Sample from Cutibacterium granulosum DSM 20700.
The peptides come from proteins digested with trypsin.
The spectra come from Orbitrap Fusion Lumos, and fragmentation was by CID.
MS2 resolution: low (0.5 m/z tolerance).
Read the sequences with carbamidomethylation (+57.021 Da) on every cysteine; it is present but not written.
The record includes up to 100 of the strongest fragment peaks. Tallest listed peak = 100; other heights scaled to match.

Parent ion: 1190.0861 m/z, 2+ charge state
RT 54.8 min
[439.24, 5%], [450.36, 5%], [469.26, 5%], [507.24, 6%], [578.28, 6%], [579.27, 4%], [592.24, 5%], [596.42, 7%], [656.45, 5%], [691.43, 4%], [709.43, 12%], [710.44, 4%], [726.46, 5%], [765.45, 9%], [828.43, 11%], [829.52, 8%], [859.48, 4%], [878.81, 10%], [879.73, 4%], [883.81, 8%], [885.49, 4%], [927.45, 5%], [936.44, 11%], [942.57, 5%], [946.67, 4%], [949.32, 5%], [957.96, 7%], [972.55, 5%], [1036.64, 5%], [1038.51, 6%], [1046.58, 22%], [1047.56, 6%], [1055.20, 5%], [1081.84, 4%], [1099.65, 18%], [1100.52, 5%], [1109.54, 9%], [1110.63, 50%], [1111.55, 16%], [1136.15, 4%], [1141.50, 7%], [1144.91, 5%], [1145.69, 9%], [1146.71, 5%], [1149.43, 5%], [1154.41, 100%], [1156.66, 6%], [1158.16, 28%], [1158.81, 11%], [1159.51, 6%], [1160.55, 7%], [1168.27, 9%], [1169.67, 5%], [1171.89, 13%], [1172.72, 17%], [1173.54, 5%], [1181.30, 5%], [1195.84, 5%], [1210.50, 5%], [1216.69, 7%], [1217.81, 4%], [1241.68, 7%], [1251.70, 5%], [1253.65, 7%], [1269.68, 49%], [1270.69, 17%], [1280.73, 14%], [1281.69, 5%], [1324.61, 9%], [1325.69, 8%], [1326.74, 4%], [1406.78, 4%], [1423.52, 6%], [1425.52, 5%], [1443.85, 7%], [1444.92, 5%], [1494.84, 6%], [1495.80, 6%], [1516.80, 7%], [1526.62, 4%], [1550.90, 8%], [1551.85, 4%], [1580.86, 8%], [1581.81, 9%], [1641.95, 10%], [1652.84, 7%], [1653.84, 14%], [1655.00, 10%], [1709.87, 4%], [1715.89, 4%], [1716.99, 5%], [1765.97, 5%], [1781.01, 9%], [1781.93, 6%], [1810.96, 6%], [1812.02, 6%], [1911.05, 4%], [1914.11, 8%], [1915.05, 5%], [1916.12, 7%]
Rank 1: GTQAGAIAEHYGIPAISTGDM[Oxidation]FR
Est. probability: 0.90
Calculated mass: 2378.1325 Da; Backbone bonds with an ion: 10 of 22; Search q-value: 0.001; Precursor neutral mass: 2378.158 Da; Stretches of unproven order: G1-I7, P14-A15, S17-D20, M21-R23
Assigned peaks: 936.44 = b10; 942.57 = y8; 1099.65 = b11; 1100.52 = b11 M+1; 1110.63 = y10; 1111.55 = y10 M+1; 1156.66 = b12; 1181.30 = precursor-H2O^2+; 1241.68 = a13; 1251.70 = b13-H2O; 1269.68 = b13; 1270.69 = b13 M+1; 1280.73 = y12; 1281.69 = y12 M+1; 1443.85 = y13; 1444.92 = y13 M+1; 1550.90 = b16; 1551.85 = b16 M+1; 1580.86 = y14; 1581.81 = y14 M+1; 1709.87 = y15; 1781.01 = y16; 1781.93 = y16 M+1; 1911.05 = b20